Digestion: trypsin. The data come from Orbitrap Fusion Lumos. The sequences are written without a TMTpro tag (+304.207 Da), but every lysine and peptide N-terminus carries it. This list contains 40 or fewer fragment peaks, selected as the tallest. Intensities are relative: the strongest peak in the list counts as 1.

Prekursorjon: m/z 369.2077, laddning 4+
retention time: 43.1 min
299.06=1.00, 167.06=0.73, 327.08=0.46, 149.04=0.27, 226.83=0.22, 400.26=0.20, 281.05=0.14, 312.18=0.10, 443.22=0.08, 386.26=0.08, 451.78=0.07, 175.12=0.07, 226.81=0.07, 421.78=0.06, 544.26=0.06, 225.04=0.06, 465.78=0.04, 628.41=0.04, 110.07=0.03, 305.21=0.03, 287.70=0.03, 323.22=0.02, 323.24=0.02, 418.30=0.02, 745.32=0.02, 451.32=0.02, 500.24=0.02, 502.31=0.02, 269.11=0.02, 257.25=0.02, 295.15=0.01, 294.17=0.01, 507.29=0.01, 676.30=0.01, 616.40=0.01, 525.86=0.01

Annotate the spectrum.
175.12 y1 +R, 312.18 y2 +H, 443.22 y3 +M, 544.26 y4 +T, 418.30 b1 +L, 287.70 b2^2+ +R, 323.22 b3^2+ +A, 400.26 b5^2+ +PG, 465.78 b6^2+ +M, 294.17 y2-H2O, 295.15 y2-NH3, 628.41 b3-NH3, 507.29 b7-H2O^2+, 110.07 imm H, 305.21 cleaved tag

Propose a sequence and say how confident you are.
LRAPGMTMHR
How sure: 0.99